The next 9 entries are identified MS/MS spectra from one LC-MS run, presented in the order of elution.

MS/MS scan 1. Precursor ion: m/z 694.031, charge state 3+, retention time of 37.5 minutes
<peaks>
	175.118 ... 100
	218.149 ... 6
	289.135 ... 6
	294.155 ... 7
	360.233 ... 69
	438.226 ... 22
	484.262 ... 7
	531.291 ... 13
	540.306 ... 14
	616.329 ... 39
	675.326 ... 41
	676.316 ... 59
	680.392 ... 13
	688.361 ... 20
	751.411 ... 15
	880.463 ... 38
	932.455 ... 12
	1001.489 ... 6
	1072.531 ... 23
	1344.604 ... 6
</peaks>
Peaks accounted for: 218.149 (y(2)), 484.262 (b(5)), 531.291 (b(11)-H2O(2+)), 540.306 (b(11)(2+)), 616.329 (y(6)), 680.392 (b(7)), 688.361 (precursor-NH3(3+)), 751.411 (b(8)), 880.463 (b(9)), 1001.489 (y(9)), 1072.531 (y(10))
Candidate: QRGAAPVAEKAEQQPATEAK [highly likely]
Modified residues: none
From protein: Ribonuclease R (rnr, Q88DE6)
Measured neutral mass: 2079.071 Da

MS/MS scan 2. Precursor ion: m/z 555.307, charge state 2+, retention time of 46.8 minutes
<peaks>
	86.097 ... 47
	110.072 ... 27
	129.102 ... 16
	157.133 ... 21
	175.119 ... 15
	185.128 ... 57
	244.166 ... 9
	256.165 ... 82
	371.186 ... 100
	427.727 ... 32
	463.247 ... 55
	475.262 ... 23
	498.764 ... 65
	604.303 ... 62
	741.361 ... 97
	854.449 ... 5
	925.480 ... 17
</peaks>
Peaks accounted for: 86.097 (imm L/I), 110.072 (imm H), 157.133 (a(2)), 175.119 (y(1)), 185.128 (b(2)), 256.165 (b(3)), 371.186 (y(7)(2+)), 427.727 (y(8)(2+)), 463.247 (y(9)(2+)), 475.262 (y(5)), 498.764 (y(10)(2+)), 604.303 (y(6)), 741.361 (y(7)), 854.449 (y(8)), 925.480 (y(9))
Candidate: IAALHESGGVR [almost certain]
Modified residues: none
From protein: histidine kinase (PP_0769, Q88PS9)
Measured neutral mass: 1108.599 Da

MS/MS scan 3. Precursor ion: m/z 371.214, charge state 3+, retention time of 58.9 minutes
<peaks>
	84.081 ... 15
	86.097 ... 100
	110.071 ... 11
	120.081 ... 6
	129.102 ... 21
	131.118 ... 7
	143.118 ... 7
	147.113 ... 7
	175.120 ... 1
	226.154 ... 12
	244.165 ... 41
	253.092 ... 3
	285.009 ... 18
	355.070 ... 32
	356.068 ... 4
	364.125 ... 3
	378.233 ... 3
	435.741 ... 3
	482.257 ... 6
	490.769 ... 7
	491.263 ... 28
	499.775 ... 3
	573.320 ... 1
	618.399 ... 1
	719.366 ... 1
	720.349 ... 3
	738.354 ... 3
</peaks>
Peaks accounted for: 84.081 (imm K-NH3), 86.097 (imm L/I), 110.071 (imm H), 120.081 (imm F), 129.102 (y(1)-H2O), 147.113 (y(1)), 226.154 (y(2)-H2O), 244.165 (y(2)), 253.092 (internal-DH), 378.233 (y(6)(2+)), 435.741 (y(7)(2+)), 490.769 (y(8)-H2O(2+)), 491.263 (y(8)-NH3(2+)), 499.775 (y(8)(2+)), 618.399 (y(5))
Candidate: LQDHFKVPK [almost certain]
Modified residues: none
From protein: Putative NAD(P)H nitroreductase (PP_4506, Q88EF9)
Measured neutral mass: 1110.620 Da

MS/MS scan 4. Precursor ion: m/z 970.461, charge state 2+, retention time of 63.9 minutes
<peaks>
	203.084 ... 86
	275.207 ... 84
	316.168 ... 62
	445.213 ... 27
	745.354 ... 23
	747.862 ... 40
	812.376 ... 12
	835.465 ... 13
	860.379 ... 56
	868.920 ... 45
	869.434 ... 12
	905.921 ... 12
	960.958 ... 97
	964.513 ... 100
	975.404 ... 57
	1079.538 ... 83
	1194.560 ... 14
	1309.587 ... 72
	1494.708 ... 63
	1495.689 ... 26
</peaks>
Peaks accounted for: 203.084 (b(2)), 275.207 (y(2)), 316.168 (b(3)), 445.213 (b(4)), 745.354 (b(7)), 860.379 (b(8)), 1495.689 (y(14))
Candidate: MALEGKDDNEM[Oxidation]GTSAVKK [highly likely]
Modified residues: oxidation on M11
From protein: Elongation factor Tu (tuf1_1, A0A1B2FDG4)
Measured neutral mass: 1938.907 Da

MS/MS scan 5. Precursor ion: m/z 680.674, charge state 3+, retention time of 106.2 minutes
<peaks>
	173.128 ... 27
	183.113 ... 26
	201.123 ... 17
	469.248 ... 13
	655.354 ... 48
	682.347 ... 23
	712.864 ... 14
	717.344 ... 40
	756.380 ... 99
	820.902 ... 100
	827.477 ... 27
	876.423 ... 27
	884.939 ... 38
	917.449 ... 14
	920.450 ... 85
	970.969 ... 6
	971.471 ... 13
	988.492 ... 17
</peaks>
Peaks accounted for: 173.128 (a(2)), 183.113 (b(2)-H2O), 201.123 (b(2)), 655.354 (y(11)(2+)), 712.864 (y(12)(2+)), 756.380 (y(13)(2+)), 820.902 (y(14)(2+)), 876.423 (y(15)-NH3(2+)), 884.939 (y(15)(2+)), 920.450 (y(16)(2+)), 970.969 (y(17)(2+)), 971.471 (y(17)(2+) isotope)
Candidate: VTAQESDAYYQVRPLGSR [highly likely]
Modified residues: none
From protein: Pyridoxine/pyridoxamine 5'-phosphate oxidase (pdxH, Q88NS5)
Measured neutral mass: 2039.000 Da

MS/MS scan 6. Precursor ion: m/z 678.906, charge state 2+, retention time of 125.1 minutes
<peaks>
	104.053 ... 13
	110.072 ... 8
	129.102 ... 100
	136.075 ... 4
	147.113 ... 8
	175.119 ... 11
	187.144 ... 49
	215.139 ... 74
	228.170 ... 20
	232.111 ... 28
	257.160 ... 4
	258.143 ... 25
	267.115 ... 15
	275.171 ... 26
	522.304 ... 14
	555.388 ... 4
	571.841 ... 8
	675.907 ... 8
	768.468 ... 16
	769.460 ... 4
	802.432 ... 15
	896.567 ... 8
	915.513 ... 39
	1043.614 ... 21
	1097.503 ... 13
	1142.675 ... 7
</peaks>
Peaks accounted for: 129.102 (y(1)-H2O), 147.113 (y(1)), 187.144 (a(2)), 215.139 (b(2)), 228.170 (internal-VK), 257.160 (y(2)-H2O), 258.143 (y(2)-NH3), 275.171 (y(2)), 522.304 (y(9)(2+)), 555.388 (b(5)), 571.841 (y(10)(2+)), 802.432 (y(7)), 896.567 (b(8)), 915.513 (y(8)), 1043.614 (y(9)), 1142.675 (y(10))
Candidate: TLVKLEVLADQK [almost certain]
Modified residues: none
From protein: Thiazole synthase (thiG, Q88CS6)
Measured neutral mass: 1355.797 Da

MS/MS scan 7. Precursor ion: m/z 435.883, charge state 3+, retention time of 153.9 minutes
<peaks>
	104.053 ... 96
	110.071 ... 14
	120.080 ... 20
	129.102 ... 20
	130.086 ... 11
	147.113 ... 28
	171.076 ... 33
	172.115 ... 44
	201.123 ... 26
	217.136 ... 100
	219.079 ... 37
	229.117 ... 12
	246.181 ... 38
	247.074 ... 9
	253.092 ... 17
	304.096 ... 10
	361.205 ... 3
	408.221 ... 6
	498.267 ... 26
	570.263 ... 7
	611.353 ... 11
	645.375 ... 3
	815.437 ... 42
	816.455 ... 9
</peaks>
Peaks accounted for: 104.053 (imm M), 110.071 (imm H), 120.080 (imm F), 129.102 (y(1)-H2O), 130.086 (y(1)-NH3), 147.113 (y(1)), 201.123 (internal-LD-CO), 217.136 (a(2)), 219.079 (internal-DM-CO), 229.117 (internal-LD), 246.181 (y(2)), 247.074 (internal-DM), 253.092 (internal-HD), 304.096 (internal-DMG), 361.205 (y(3)), 408.221 (y(7)(2+)), 498.267 (y(4)), 611.353 (y(5)), 815.437 (y(7))
Candidate: MLDMGFIHDVK [almost certain]
Modified residues: none
From protein: ATP-dependent RNA helicase RhlE (rhlE, Q88D48)
Measured neutral mass: 1304.627 Da

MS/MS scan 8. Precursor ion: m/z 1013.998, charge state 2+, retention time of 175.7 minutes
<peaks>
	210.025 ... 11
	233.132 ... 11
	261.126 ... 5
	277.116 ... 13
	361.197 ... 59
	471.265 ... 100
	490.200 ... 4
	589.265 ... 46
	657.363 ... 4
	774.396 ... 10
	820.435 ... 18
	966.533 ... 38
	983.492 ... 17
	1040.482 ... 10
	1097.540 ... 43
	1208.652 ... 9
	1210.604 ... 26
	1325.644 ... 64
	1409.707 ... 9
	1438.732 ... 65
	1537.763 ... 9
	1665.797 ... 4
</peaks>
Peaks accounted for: 233.132 (a(2)), 261.126 (b(2)), 471.265 (y(4)), 490.200 (b(4)), 589.265 (b(5)), 657.363 (y(6)), 820.435 (y(7)), 983.492 (y(8)), 1097.540 (y(9)), 1210.604 (y(10)), 1325.644 (y(11)), 1438.732 (y(12))
Candidate: M[Oxidation]LDNVIDINYYSVPQAR [almost certain]
Modified residues: oxidation on M1
From protein: Ribonucleoside-diphosphate reductase (nrdA, Q88NM8)
Measured neutral mass: 2025.981 Da

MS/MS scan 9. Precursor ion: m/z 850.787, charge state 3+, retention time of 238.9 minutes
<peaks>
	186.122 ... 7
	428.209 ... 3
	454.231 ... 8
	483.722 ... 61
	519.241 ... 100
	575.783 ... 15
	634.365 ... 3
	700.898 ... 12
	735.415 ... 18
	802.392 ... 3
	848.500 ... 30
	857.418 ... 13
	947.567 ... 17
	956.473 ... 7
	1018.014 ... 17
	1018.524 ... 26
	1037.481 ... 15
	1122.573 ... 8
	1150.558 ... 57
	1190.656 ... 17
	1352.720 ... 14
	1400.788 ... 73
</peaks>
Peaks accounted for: 454.231 (internal-PLNE), 483.722 (b(8)(2+)), 519.241 (b(9)(2+)), 575.783 (b(10)(2+)), 634.365 (y(5)), 700.898 (y(12)(2+)), 735.415 (y(6)), 802.392 (b(14)(2+)), 848.500 (y(7)), 947.567 (y(8)), 1037.481 (b(9)), 1150.558 (b(10)), 1190.656 (y(10)), 1400.788 (y(12))
Candidate: HRTEQDAQALPLNEVLTFLQAR [highly likely]
Modified residues: none
From protein: Proline--tRNA ligase (proS, Q88NK2)
Measured neutral mass: 2549.339 Da

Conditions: This sample is of Pseudomonas putida KT2440 origin. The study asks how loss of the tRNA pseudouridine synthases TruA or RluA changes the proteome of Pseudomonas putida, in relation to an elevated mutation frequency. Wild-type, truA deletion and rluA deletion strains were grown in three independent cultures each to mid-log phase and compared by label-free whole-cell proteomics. Sample conditions: strain: PaW85 (KT2440 isogenic); material: whole cells; genotype: wild type; medium: M9 glucose + casamino acids; time: mid-log phase. Digest: trypsin. Run on LTQ Orbitrap XL.